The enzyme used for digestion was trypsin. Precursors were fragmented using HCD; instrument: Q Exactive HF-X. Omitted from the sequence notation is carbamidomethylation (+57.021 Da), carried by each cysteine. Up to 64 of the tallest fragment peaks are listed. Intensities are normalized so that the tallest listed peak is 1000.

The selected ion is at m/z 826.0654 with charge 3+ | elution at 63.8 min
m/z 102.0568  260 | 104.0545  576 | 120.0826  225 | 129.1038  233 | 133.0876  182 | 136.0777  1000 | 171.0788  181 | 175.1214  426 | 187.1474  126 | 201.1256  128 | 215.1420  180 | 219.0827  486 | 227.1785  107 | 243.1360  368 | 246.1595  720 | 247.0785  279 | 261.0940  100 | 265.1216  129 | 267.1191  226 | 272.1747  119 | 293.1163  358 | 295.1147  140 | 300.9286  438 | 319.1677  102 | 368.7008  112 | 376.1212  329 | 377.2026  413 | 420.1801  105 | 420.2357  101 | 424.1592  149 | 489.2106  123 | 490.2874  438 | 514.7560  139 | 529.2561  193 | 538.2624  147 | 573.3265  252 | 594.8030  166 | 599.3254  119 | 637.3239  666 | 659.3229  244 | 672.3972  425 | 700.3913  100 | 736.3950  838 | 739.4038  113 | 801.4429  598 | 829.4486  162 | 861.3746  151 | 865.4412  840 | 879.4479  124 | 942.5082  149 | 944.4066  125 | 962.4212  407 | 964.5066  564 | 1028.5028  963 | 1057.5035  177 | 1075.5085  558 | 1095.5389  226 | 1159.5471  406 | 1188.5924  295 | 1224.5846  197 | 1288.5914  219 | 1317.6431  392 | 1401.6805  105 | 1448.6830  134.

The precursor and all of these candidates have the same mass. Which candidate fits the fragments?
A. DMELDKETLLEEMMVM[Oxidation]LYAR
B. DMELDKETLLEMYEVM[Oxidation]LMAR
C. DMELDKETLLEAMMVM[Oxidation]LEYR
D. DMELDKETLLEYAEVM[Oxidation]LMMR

B - DMELDKETLLEMYEVM[Oxidation]LMAR. Matched ions (b and y): 16 for A, 26 for B, 15 for C and 15 for D.

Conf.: 0.99
Matched peaks: 102.06 -> immonium E | 104.05 -> immonium M | 136.08 -> immonium Y | 175.12 -> y(1) | 187.15 -> internal TL-CO | 215.14 -> internal TL | 219.08 -> a(2) | 227.18 -> internal LL | 243.14 -> internal EL | 246.16 -> y(2) | 247.08 -> b(2) | 261.09 -> internal ME | 265.12 -> internal YE-CO | 267.12 -> internal MY-CO | 293.12 -> internal YE | 295.11 -> internal MY | 319.17 -> y(5)++ | 368.70 -> y(6)++ | 376.12 -> b(3) | 377.20 -> y(3) | 424.16 -> internal EMY | 489.21 -> b(4) | 490.29 -> y(4) | 514.76 -> y(8)++ | 529.26 -> b(9)-H2O++ | 538.26 -> b(9)++ | 573.33 -> y(5)-CH4SO | 594.80 -> b(10)++ | 637.32 -> y(5) | 659.32 -> b(11)++ | 672.40 -> y(6)-CH4SO | 736.40 -> y(6) | 801.44 -> y(7)-CH4SO | 861.37 -> b(7) | 865.44 -> y(7) | 944.41 -> b(8)-H2O | 962.42 -> b(8) | 964.51 -> y(8)-CH4SO | 1028.50 -> y(8) | 1057.50 -> b(9)-H2O | 1075.51 -> b(9) | 1159.55 -> y(9) | 1188.59 -> b(10) | 1224.58 -> y(10)-CH4SO | 1288.59 -> y(10) | 1317.64 -> b(11) | 1401.68 -> y(11) | 1448.68 -> b(12)